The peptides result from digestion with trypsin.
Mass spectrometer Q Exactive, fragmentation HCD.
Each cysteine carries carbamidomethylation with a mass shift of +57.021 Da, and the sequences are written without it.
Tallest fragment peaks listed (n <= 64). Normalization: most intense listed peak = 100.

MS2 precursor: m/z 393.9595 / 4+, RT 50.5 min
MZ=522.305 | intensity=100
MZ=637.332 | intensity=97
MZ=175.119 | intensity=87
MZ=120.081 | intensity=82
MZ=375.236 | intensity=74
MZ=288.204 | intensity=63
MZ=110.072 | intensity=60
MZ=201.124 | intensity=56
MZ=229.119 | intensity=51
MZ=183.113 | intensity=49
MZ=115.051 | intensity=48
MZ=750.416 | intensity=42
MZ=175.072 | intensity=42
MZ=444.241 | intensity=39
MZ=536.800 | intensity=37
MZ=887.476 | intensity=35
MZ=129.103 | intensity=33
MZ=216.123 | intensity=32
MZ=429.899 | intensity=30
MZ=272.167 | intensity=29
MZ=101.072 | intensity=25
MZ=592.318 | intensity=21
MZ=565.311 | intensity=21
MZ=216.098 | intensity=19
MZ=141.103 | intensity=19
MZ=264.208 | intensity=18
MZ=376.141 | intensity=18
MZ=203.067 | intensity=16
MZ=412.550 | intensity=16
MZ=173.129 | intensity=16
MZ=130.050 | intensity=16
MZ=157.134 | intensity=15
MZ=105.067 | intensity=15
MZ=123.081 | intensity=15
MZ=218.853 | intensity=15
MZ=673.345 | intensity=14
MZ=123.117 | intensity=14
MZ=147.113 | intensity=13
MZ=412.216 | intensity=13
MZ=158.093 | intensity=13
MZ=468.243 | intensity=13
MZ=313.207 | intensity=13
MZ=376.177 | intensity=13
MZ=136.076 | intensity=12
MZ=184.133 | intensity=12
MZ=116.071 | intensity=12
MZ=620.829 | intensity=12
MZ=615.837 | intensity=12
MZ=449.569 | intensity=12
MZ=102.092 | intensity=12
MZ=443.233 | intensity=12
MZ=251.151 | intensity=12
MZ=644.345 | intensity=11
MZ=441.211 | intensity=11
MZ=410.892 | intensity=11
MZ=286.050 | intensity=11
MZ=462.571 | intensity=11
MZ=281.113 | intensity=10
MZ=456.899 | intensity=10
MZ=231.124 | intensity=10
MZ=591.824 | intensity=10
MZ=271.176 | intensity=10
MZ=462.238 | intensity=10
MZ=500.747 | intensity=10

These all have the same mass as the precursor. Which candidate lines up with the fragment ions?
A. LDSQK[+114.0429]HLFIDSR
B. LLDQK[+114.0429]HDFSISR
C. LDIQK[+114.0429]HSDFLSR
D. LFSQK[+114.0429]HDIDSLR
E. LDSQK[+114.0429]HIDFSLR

Candidate E, LDSQK[+114.0429]HIDFSLR. Matching b and y ions: 7 for A, 2 for B, 5 for C, 3 for D and 10 for E.

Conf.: 99%
Labelled peaks: 101.072 -> Q immonium, 110.072 -> H immonium, 120.081 -> F immonium, 158.093 -> y1-NH3+, 175.072 -> int(DS-CO), 175.119 -> y1+, 201.124 -> a2+, 203.067 -> int(DS), 216.098 -> int(SQ), 229.119 -> b2+, 251.151 -> int(HI), 271.176 -> y2-NH3+, 288.204 -> y2+, 375.236 -> y3+, 444.241 -> y7++, 522.305 -> y4+, 565.311 -> y8++, 620.829 -> y9-NH3++, 637.332 -> y5+, 750.416 -> y6+, 887.476 -> y7+